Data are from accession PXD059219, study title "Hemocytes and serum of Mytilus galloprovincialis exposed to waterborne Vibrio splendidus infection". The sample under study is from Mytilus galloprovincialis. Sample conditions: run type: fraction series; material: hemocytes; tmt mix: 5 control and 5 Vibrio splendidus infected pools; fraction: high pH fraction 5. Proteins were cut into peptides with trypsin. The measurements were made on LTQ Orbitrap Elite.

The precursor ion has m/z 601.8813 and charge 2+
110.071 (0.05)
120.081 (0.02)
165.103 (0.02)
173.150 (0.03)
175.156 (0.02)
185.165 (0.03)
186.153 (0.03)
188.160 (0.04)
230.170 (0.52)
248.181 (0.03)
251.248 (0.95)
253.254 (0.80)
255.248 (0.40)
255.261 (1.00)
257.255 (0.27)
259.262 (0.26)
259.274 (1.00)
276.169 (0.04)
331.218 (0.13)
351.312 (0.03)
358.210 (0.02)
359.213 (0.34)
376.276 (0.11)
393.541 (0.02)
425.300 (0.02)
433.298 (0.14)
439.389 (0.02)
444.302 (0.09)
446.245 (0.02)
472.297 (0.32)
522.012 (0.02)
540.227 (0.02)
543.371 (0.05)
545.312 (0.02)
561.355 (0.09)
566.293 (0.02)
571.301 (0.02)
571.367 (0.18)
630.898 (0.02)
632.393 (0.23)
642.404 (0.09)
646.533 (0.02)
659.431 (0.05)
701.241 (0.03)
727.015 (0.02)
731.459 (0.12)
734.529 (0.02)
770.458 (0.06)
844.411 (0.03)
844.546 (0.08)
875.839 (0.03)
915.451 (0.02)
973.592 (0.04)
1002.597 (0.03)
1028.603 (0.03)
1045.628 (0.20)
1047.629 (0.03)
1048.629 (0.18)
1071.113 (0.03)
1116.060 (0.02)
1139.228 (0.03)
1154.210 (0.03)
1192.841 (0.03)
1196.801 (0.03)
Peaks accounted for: 376.28 = y1 +K(+229.16) | 433.30 = y2 +G | 561.36 = y3 +Q | 731.46 = y5 +GI | 844.55 = y6 +L | 359.21 = b1 +(+229.16)-E | 472.30 = b2 +L | 642.40 = b4 +GI | 770.46 = b5 +Q | 331.22 = a1 | 444.30 = a2 | 230.17 = whole tag
Proposed peptide: (+229.16)-ELGIQGK(+229.16), 95%
Mods: a TMT 6/10/11-plex tag on the N-terminus and a TMT 6/10/11-plex tag on K7; Molecular formula: C48[13C]8H97N11[15N]2O15; Cleavages seen: 5 of 6; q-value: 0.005; Source protein: CDK5 regulatory subunit-associated protein 3 (MGAL_10B062209, A0A8B6FUI6); Species: Mytilus galloprovincialis; Precursor neutral mass: 1201.748 Da; Order not fixed by the main ion series: G3-I4